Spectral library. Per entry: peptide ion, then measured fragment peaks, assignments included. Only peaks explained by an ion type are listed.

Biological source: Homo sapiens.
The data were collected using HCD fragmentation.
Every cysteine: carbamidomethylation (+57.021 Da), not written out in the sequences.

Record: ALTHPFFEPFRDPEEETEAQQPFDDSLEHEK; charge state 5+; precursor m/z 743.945
110.072 : 26 = H immonium
120.081 : 19 = F immonium
157.134 : 19 = a2
185.129 : 7 = b2
200.104 : 22 = internal AQ
203.103 : 8 = internal ET-CO
211.120 : 7 = internal TH-CO
213.087 : 7 = internal DP
217.134 : 23 = internal PF-CO
231.098 : 17 = internal ET
239.115 : 25 = internal TH
245.129 : 11 = internal PF
257.125 : 13 = internal QQ
267.110 : 8 = internal EH
276.156 : 8 = y2
328.163 : 14 = internal AQQ
342.130 : 7 = internal DPE
360.158 : 10 = internal PFD
395.242 : 16 = a4
405.226 : 12 = b4-H2O
413.215 : 22 = y3
423.236 : 28 = b4
472.239 : 7 = b8++
475.184 : 8 = internal PFDD
516.260 : 8 = internal PFRD
542.257 : 15 = y4
608.780 : 59 = y10++
663.803 : 21 = y11-H2O++
664.299 : 38 = y11-NH3++
667.357 : 13 = b6
728.329 : 16 = y12-NH3++
729.861 : 10 = b12++
772.355 : 12 = y13++
814.428 : 15 = b7
836.883 : 7 = y14++
842.912 : 28 = b14++
843.413 : 36 = b14++ 13C
857.402 : 22 = y7
907.434 : 36 = b15++
943.471 : 25 = b8
971.959 : 30 = b16++
1013.471 : 19 = b17-H2O++
1022.474 : 11 = b17++
1087.002 : 13 = b18++
1119.499 : 16 = y9
1198.547 : 9 = y10-H2O
1216.554 : 100 = y10
1327.591 : 12 = y11-NH3
ID confidence: 0.99

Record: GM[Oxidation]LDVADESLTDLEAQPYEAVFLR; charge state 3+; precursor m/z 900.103
101.071 : 10 = Q immonium
102.055 : 8 = E immonium
120.081 : 27 = F immonium
136.075 : 21 = Y immonium
143.117 : 3 = internal VA-CO
171.112 : 5 = internal VA
173.092 : 3 = internal EA-CO
173.127 : 6 = internal SL-CO
175.118 : 28 = y1
183.076 : 8 = internal EA-H2O
197.128 : 2 = internal LT-H2O
200.103 : 6 = internal AQ
201.086 : 3 = internal EA
201.123 : 19 = internal SL
205.064 : 21 = b2
215.138 : 5 = internal LT
217.081 : 8 = internal ES
229.117 : 9 = internal LD
233.128 : 21 = internal PY-CO
243.132 : 9 = internal LE
261.122 : 12 = internal PY
288.201 : 5 = y2
293.112 : 6 = internal YE
312.153 : 4 = internal ESL-H2O
318.147 : 4 = b3
330.166 : 5 = internal ESL
364.149 : 4 = internal YEA
369.177 : 2 = b4-CH4SO
376.152 : 5 = internal M[Oxidation]LD
390.164 : 10 = internal PYE
418.243 : 2 = y3-NH3
433.174 : 7 = b4
435.271 : 11 = y3
461.201 : 14 = internal PYEA
468.244 : 6 = b5-CH4SO
504.245 : 3 = a5
532.237 : 9 = b5
534.337 : 7 = y4
552.793 : 6 = y9-H2O++
560.269 : 6 = internal PYEAV
605.375 : 24 = y5
734.417 : 17 = y6
897.479 : 15 = y7
994.532 : 100 = y8
1105.567 : 10 = y9-NH3
1122.583 : 12 = y9
1193.628 : 12 = y10
1322.667 : 3 = y11
ID confidence: 0.99

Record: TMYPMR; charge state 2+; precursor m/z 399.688
112.088 : 1 = R-NH3 immonium
136.076 : 22 = Y immonium
175.120 : 22 = y1
201.106 : 1 = internal PM-CO
205.101 : 51 = a2
229.101 : 2 = internal PM
233.096 : 18 = b2
261.124 : 2 = internal YP
283.642 : 2 = y4++
306.160 : 3 = y2
386.188 : 5 = y3-NH3
403.214 : 55 = y3
548.264 : 1 = y4-H2O
549.251 : 6 = y4-NH3
566.278 : 100 = y4
697.322 : 12 = y5
ID confidence: 0.99